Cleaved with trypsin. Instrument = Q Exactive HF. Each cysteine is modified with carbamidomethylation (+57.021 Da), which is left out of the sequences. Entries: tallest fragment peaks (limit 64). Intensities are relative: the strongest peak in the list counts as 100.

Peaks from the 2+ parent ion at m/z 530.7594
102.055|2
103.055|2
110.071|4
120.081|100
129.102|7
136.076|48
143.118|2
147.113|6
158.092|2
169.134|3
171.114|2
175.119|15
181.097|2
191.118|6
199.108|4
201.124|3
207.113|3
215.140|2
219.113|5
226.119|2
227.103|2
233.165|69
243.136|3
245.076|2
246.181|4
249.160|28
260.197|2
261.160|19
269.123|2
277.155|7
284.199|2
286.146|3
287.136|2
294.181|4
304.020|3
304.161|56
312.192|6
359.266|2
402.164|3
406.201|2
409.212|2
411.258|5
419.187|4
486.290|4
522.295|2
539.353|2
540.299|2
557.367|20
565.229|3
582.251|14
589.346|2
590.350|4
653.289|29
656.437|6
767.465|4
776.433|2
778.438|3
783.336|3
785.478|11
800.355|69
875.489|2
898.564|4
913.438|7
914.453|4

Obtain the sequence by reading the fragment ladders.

The precursor has m/z 530.7594 and charge 2+, which gives a neutral mass of 1059.504 Da.

Starting from water plus a proton (19.018), the y series reads from the C-terminus:
y1 175.119: +156.101 = R
y2 304.161: +129.042 = E
y3 419.187: +115.026 = D
y4 582.251: +163.064 = Y
y5 653.289: +71.038 = A
y6 800.355: +147.066 = F
y7 913.438: +113.083 = L/I
Step from the last y ion to MH+: 147.07 = F

Answer: the peptide is FLFAYDER, with calculated mass 1059.503 Da. Telling L from I takes more than these masses.

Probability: 0.99
Ion assignments: 102.06 Imm-E | 120.08 Imm-F | 136.08 Imm-Y | 158.09 y1-NH3 | 175.12 y1 | 191.12 internal FA-CO | 219.11 internal FA | 233.17 a2 | 245.08 internal DE | 261.16 b2 | 287.14 y2-NH3 | 304.16 y2 | 402.16 y3-NH3 | 419.19 y3 | 565.23 y4-NH3 | 582.25 y4 | 653.29 y5 | 783.34 y6-NH3 | 800.36 y6 | 913.44 y7
Likely also present: YLEVPTIVK (2+), giving 147.11 y1 | 246.18 y2 | 277.16 b2 | 359.27 y3 | 557.37 y5 | 656.44 y6 | 785.48 y7 | 898.56 y8